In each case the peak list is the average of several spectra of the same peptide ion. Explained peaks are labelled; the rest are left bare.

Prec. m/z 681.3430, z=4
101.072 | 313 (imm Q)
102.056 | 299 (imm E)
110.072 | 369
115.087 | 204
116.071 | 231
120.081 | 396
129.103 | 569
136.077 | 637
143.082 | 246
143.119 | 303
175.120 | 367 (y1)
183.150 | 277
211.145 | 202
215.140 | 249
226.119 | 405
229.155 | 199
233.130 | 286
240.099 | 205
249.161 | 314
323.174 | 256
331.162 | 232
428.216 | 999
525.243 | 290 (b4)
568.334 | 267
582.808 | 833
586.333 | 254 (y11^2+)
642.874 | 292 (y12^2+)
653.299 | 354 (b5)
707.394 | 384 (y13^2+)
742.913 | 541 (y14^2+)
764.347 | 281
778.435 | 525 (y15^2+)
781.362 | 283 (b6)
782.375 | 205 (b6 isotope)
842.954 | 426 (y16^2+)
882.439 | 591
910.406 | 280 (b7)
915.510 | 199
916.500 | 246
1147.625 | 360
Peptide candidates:
1. E[-18.0106]RQEQQEQEAAELQAVTAIAEGRR (90%)
Mods: cyclisation to pyroglutamate on E1 | Formula: C111H184N38O42 | Calculated monoisotopic mass: 2721.3430 Da | Bonds covered: 11 of 23 | Order not fixed by the main ion series: E1-E4, Q14-R23

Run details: The sample was obtained from Escherichia coli. Peptide fragmentation: HCD.